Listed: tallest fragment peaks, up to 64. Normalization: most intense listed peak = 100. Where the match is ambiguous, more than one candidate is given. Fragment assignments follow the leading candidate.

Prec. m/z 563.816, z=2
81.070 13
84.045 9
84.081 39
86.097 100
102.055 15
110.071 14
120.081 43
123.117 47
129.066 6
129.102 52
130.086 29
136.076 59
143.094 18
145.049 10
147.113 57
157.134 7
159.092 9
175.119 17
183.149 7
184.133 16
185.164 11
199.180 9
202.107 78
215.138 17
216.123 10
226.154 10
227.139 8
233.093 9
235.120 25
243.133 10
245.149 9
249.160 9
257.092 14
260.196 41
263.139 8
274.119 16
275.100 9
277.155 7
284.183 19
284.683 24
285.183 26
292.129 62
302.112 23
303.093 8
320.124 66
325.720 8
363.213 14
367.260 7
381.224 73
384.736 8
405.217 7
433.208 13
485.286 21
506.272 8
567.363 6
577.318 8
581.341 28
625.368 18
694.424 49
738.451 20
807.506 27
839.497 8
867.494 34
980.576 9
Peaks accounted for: 147.11 is y1; 381.22 is y3; 581.34 is y5; 694.42 is y6; 807.51 is y7; 320.12 is b2; 433.21 is b3; 129.10 is y1-H2O; 130.09 is y1-NH3; 363.21 is y3-H2O; 302.11 is b2-H2O; 129.07 is a1; 292.13 is a2; 405.22 is a3; 235.12 is internal-PH; 249.16 is internal-YL-CO; 277.16 is internal-YL; 84.08 is imm. K-NH3; 86.10 is imm. L/I; 110.07 is imm. H; 136.08 is imm. Y
Interpretation: (+42.01)-NYLLSLPHK [moderate, 70%]
Neutral mass: 1125.617 Da

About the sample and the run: The sample was obtained from Mus musculus. Experimental condition: strain: C57BL/6; material: jejunum enterocytes. Proteins were subjected to digestion with trypsin. Frag. method: HCD.